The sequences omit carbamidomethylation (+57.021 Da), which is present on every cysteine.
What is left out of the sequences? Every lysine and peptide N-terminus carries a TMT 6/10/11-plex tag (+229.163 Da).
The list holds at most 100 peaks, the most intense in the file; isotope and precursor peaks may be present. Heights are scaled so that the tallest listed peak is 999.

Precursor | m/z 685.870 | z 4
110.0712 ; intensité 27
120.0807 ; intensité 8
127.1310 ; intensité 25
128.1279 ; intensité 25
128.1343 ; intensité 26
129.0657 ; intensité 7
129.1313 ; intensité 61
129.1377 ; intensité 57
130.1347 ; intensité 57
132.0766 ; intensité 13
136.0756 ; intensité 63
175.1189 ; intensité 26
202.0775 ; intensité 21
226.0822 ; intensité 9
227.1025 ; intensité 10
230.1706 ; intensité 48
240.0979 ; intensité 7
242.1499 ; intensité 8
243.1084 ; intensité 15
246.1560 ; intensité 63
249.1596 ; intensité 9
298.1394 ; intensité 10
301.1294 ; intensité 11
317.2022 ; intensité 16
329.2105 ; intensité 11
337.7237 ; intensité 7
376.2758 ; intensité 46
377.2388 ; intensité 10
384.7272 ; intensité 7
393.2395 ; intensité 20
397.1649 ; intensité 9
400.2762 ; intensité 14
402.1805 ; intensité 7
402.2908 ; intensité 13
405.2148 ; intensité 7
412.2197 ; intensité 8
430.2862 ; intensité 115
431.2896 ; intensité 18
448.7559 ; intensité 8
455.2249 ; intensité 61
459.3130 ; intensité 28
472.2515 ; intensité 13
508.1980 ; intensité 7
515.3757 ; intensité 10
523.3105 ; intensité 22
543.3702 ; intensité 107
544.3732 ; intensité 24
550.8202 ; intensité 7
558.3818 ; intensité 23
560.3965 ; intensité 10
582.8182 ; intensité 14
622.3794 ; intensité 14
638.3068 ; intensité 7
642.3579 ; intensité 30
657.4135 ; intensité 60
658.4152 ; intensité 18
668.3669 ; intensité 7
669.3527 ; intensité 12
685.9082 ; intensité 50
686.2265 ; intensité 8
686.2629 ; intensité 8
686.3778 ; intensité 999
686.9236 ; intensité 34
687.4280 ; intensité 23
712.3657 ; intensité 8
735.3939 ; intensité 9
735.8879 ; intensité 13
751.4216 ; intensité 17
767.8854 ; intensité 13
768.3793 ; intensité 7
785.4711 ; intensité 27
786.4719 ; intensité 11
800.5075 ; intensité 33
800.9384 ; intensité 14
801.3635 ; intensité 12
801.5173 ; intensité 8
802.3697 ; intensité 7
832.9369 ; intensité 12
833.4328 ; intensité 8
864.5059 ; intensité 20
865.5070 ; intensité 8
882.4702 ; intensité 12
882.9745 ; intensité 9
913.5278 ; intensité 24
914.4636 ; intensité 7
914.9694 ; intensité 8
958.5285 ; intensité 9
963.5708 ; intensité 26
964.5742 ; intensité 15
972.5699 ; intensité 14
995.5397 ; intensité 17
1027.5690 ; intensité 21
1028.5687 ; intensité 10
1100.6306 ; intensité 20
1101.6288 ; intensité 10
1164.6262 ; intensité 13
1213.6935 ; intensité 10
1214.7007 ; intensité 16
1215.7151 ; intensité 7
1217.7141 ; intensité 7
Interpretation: SLINQQYLQCVHYLEVM[Oxidation]K, 99%
Molecular formula: C117[13C]8H200N28[15N]2O34S2; Calculated monoisotopic mass: 2739.4494 Da; Matched intensity: 45%; Backbone bonds with an ion: 15 of 17; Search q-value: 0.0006; Observed mass: 2739.451 Da
Fragment assignments: 430.2862 (b2); 543.3702 (b3); 136.0756 (Imm-Y); 129.1313 (tag reporter); 657.4135 (b4); 129.1377 (tag reporter); 130.1347 (tag reporter); 230.1706 (tag ion); 376.2758 (y1); 800.5075 (y5-CH4SO); 459.3130 (y2-CH4SO); 785.4711 (b5); 110.0712 (Imm-H); 128.1343 (tag reporter); 963.5708 (y6-CH4SO); 128.1279 (tag reporter); 127.1310 (tag reporter); 913.5278 (b6); 544.3732 (b3 iso1); 687.4280 (y4-CH4SO); 558.3818 (y3-CH4SO); 523.3105 (y2); 1027.5690 (y6); 1100.6306 (y7-CH4SO); 864.5059 (y5); 431.2896 (b2 iso1); 658.4152 (b4 iso1); 751.4216 (y4); 317.2022 (b1); 964.5742 (y6-CH4SO iso1); 243.1084 (internal NQ); 582.8182 (y7++); 622.3794 (y3); 800.9384 (y11-CH4SO++); 767.8854 (y10-NH3++); 402.2908 (a2); 1164.6262 (y7); 882.4702 (y12-CH4SO++); 832.9369 (y11++); 786.4719 (b5 iso1); 301.1294 (internal HY); 1028.5687 (y6 iso1); 1101.6288 (y7-CH4SO iso1); 515.3757 (a3); 397.1649 (internal CVH); 882.9745 (y12-CH4SO++ iso1); 865.5070 (y5 iso1); 914.9694 (y12++ iso1); 833.4328 (y11++ iso1); 801.5173 (y5-CH4SO iso1); 242.1499 (internal LQ); 712.3657 (y9++); 914.4636 (y12++); 402.1805 (internal LQC); 550.8202 (y7-CH4SO++); 405.2148 (internal QYL)

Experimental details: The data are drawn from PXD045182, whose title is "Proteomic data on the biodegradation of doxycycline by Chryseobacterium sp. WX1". The sample was sourced from Chryseobacterium sp. P567. Sample conditions: strain: WX1; material: cells; time: 24 h; medium: doxycycline degradation medium. Proteins were cut into peptides with trypsin. MS instrument: Orbitrap Exploris 480 | fragmentation: HCD.